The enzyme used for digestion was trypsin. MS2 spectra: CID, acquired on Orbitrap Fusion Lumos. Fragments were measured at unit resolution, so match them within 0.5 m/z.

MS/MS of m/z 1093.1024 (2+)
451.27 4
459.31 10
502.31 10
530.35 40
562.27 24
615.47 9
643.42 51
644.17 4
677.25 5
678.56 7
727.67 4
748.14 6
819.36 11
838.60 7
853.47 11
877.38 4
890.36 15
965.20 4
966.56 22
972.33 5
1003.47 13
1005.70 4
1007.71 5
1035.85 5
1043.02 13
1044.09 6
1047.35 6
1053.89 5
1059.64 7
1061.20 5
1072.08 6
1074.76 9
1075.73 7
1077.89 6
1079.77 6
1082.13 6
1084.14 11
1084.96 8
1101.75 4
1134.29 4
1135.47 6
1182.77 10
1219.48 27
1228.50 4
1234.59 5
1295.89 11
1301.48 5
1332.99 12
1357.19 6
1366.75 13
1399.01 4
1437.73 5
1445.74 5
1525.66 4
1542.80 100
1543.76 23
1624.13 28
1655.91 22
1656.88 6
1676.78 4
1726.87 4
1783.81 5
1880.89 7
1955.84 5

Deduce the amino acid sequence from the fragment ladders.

The precursor at m/z 1093.1024, charge 2+, has a neutral mass of 2184.190 Da.

Series: y; read from: C-terminus; start: water plus a proton (19.018):
y? 562.27: +543.25 = a gap (residues unknown)
y? 677.25: +114.98 = D
y? 819.36: +142.11 = a mass that would fit A + A
y? 890.36: +71.00 = A
y? 1003.47: +113.11 = L/I
y? 1219.48: +216.01 = perhaps D + T, or E + S (order unknown)
y? 1445.74: +226.26 = perhaps E + P, or L/I + L/I (order unknown)
y? 1542.80: +97.06 = P
y? 1655.91: +113.11 = L/I
y? 1726.87: +70.96 = A
y? 1783.81: +56.94 = G
Remainder from the last y ion to MH+: 401.39 = P with the terminal +304.21

b series from the N-terminal end, starting value H+ (1.007):
b2 459.31: +458.30 = perhaps G + P, after taking off the terminal +304.21 (order unknown)
b3 530.35: +71.04 = A
b4 643.42: +113.07 = L/I
b6 853.47: +210.05 = perhaps L/I + P (order unknown)
b7 966.56: +113.09 = L/I
b8 1053.89: +87.33 = S
b9 1182.77: +128.88 = E
b10 1295.89: +113.12 = L/I
b11 1366.75: +70.86 = A
b12 1437.73: +70.98 = A
b? 1624.13: +186.40 = perhaps W, or A + D, or E + G, or S + V (order unknown)
From the last b ion to the whole peptide (MH+, less water): 543.06 = a gap (residues unknown)

Between the cleavages of b 853.47 and y 1445.74, by the precursor mass: 113.01 = L/I
Between the cleavages of b 1437.73 and y 677.25, by the precursor mass: 71.22 = A

Putting the steps together: [+304.2071]-PGALPLLSELAAAD[543.25 Da]. This is not a full sequence. I and L are not distinguished.

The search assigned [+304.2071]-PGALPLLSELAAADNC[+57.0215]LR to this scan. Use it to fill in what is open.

Gap 543.25 -> NC[+57.0215]LR (543.259)
Peptide mass: 2184.190 Da (calculated).

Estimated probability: 99%
Annotation:
y14 1542.80
b4 643.42
b3 530.35
b14 1624.13
y11 1219.48
y4 562.27
y14 M+1 1543.76
y15 1655.91
b7 966.56
y8 890.36
y9 1003.47
b11 1366.75
parent-H2O^2 1084.14
y7 819.36
b6 853.47
b10 1295.89
b9 1182.77
a3 or y9^2 502.31
b2 459.31
a4 615.47
b16-NH3 1880.89
y15 M+1 1656.88
y5 677.25
b12 1437.73
y13 1445.74
b8 1053.89
y17 1783.81
y16 1726.87
y14-NH3 1525.66